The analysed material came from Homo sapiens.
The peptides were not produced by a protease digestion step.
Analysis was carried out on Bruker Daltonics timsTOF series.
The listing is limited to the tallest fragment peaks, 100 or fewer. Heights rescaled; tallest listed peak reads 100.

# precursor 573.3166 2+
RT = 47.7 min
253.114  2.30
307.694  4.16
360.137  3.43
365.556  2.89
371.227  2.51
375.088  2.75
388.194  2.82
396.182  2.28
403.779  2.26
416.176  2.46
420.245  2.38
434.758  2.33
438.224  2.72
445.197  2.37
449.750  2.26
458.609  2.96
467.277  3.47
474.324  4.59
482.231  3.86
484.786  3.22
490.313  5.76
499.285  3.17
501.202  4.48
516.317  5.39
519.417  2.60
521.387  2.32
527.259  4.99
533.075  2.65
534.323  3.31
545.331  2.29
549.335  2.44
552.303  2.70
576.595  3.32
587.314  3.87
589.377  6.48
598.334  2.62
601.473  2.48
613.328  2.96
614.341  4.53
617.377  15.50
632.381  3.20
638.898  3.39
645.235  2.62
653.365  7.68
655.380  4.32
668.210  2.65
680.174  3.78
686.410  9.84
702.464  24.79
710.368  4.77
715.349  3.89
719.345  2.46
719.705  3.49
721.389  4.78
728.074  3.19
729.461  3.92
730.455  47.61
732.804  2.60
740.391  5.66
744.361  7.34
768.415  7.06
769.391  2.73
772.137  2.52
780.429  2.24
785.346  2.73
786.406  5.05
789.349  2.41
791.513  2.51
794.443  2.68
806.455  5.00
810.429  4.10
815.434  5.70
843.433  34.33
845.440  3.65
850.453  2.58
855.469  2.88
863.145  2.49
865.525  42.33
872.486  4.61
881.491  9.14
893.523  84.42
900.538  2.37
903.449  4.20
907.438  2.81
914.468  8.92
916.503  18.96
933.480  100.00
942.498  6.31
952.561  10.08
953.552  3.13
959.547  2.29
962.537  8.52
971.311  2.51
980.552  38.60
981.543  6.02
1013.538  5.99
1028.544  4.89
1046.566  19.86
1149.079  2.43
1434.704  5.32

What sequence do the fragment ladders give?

The precursor has m/z 573.3166 and charge 2+, which gives a neutral mass of 1144.619 Da.

y ladder (C-terminus first), start = water + proton (19.018):
y2 253.114: +234.096 = a gap that fits A + Y, or F + S, or H + P (order open)
y3 416.176: +163.062 = Y
y(n) 786.406: +370.230 = a gap of unknown composition
y(n) 933.480: +147.074 = F
y(n) 1046.566: +113.086 = L/I
Taking the last y ion from MH+ leaves 99.06 = V

The b series goes from the N-terminus, and its starting value is a proton (1.007):
b(n) 516.317: +515.310 = a gap of unknown composition
b(n) 617.377: +101.060 = T
b(n) 730.455: +113.078 = L/I
b(n) 893.523: +163.068 = Y
b(n) 980.552: +87.029 = S
Interval from the last b ion to the full peptide (MH+ less H2O): 147.06 = F

Joining the ladders at b 516.317 and y 786.406: 156.09 = R

The peptide that matches is VIFRTLYSF, with a calculated mass of 1144.628 Da. The steps do not tell L from I, so the letters chosen there are not shown by the ladders.

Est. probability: 0.99
What each peak is: 253.11 (y2), 416.18 (y3), 499.29 (b4-NH3), 516.32 (b4), 589.38 (a5), 617.38 (b5), 702.46 (a6), 730.46 (b6), 768.42 (y6-H2O), 769.39 (y6-NH3), 786.41 (y6), 865.53 (a7), 893.52 (b7), 933.48 (y7), 952.56 (a8), 953.55 (a8 13C), 962.54 (b8-H2O), 980.55 (b8), 981.54 (b8 13C), 1028.54 (y8-H2O), 1046.57 (y8)